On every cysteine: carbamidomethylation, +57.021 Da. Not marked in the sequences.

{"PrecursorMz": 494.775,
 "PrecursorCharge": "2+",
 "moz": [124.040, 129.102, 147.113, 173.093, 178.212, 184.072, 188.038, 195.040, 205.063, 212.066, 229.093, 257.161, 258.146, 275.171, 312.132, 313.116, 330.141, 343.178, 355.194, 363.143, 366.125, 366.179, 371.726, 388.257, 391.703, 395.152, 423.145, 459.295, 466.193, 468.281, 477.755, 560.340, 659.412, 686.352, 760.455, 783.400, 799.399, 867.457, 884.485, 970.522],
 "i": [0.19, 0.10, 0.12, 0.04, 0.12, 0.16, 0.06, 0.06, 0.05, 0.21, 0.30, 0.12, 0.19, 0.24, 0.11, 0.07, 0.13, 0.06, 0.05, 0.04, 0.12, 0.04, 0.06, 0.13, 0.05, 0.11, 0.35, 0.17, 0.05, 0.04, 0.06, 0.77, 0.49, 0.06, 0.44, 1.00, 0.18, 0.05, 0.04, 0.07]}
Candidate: NNTVTAIQK
Reliability: 0.99
From protein: Ankyrin-3-like isoform X1 (LOC113498746, A0A7E5W304); Location: 417-425
Marked peaks:
147.113 → y1
275.171 → y2
388.257 → y3
459.295 → y4
560.340 → y5
659.412 → y6
760.455 → y7
229.093 → b2
330.141 → b3
129.102 → y1-H2O
257.161 → y2-H2O
258.146 → y2-NH3
371.726 → y7-H2O++
212.066 → b2-NH3
312.132 → b3-H2O
313.116 → b3-NH3
173.093 → internal-TA

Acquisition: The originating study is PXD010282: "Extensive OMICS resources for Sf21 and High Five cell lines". The study covers Spodoptera frugiperda and Trichoplusia ni. Experimental condition: strain: High Five; material: cells; extract: tryptic peptides, high pH reversed-phase prefractionated; method: MaxQuant Andromeda peak list, HCD FTMS. Proteolytic enzyme: trypsin. Processing: isotope clusters collapsed and converted to charge 1; other peaks left as measured.